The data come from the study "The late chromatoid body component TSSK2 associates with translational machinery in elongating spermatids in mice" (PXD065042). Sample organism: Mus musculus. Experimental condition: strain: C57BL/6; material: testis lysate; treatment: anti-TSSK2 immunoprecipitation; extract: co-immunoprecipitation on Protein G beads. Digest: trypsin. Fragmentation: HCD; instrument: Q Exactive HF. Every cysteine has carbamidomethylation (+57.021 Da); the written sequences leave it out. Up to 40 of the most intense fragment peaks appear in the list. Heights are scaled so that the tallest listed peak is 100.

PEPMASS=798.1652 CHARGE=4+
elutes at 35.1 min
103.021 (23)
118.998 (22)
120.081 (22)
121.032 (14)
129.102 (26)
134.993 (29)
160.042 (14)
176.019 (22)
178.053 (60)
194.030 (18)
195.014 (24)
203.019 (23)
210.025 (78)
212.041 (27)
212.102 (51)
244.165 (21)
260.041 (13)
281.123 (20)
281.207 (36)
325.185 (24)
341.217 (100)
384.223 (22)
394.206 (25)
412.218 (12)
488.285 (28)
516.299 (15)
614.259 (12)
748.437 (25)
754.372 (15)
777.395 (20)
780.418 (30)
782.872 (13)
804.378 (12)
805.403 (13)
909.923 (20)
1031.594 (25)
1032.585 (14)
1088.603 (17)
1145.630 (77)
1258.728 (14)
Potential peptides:
  [Carbamyl]-GPTIKPCPPCKCPAPNLLGGPSVFIFPPK, 40%
Observed mass: 3188.632 Da
What each peak is: 120.081 [immonium F], 129.102 [y(1)-H2O+], 212.102 [internal-PN], 244.165 [y(2)+], 281.123 [b(3)-H2O+], 325.185 [internal-PNL], 341.217 [y(3)+], 384.223 [a(4)+], 394.206 [b(4)-H2O+], 412.218 [b(4)+], 488.285 [y(4)+], 516.299 [y(9)++], 748.437 [y(6)+], 804.378 [b(14)++], 909.923 [b(16)++], 1031.594 [y(9)+], 1088.603 [y(10)+], 1145.630 [y(11)+], 1258.728 [y(12)+]